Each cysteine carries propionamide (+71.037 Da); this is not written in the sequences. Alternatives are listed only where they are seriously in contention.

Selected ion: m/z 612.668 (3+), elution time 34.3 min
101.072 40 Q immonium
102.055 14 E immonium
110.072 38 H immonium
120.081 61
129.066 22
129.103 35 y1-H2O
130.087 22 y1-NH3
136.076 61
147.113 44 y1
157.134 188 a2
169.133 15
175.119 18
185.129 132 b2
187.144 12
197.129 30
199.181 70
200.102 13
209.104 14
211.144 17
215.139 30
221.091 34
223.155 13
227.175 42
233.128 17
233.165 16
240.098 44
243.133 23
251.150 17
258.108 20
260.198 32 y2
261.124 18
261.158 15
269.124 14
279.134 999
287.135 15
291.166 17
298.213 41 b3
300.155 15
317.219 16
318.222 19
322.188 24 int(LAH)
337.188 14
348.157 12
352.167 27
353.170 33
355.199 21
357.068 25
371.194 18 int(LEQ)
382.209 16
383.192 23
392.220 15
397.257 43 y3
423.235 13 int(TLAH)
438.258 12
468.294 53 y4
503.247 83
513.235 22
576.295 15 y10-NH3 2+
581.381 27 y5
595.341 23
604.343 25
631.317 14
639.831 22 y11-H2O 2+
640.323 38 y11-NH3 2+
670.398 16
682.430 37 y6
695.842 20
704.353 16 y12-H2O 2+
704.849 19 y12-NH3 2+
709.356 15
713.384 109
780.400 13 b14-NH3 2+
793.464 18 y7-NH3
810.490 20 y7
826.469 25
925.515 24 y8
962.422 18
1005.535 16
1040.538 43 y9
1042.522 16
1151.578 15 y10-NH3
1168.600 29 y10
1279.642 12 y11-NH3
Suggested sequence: ALLLEQQDDQTLAHIK
P(correct): 0.99
Formula: C80H134N22O27
Theoretical neutral mass: 1834.9789 Da
Intensity explained: 32%
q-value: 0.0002
Stretches of unproven order: A1-L2, L4-Q6

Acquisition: The enzyme used for digestion was trypsin. Mass spectrometer: Q Exactive.